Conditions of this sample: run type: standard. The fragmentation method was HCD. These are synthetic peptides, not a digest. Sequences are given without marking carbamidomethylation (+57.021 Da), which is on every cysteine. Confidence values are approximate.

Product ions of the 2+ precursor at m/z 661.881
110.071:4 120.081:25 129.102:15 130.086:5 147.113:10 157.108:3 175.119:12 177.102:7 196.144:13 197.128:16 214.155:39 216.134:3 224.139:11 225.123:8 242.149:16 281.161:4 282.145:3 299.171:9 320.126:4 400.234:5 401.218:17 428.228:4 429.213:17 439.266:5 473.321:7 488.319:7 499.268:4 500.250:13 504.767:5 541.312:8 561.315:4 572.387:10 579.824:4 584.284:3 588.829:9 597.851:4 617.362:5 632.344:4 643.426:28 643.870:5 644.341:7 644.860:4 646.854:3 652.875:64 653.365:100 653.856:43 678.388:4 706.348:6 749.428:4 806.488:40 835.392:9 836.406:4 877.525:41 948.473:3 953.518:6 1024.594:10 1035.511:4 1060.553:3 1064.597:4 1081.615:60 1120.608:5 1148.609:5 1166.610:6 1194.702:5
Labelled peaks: immonium F = 120.081 | y1-H2O = 129.102 | y1-NH3 = 130.086 | y1 = 147.113 | a2 = 214.155 | b2-H2O = 224.139 | b2-NH3 = 225.123 | b2 = 242.149 | b3-H2O = 281.161 | b3-NH3 = 282.145 | b3 = 299.171 | b4-H2O = 428.228 | b4-NH3 = 429.213 | y8²⁺ = 439.266 | y4 = 473.321 | b5-H2O = 499.268 | b5-NH3 = 500.250 | y10²⁺ = 541.312 | y5 = 572.387 | b11-H2O²⁺ = 579.824 | b11²⁺ = 588.829 | y11²⁺ = 597.851 | y6 = 643.426 | precursor-H2O²⁺ = 652.875 | precursor-NH3²⁺ = 653.365 | y7 = 806.488 | y8 = 877.525 | y9 = 1024.594 | b10-NH3 = 1060.553 | y10-NH3 = 1064.597 | y10 = 1081.615 | y11 = 1194.702
Likeliest peptide: QLGFAYAVRAVK (firm)
Backbone bonds with an ion: 9 of 11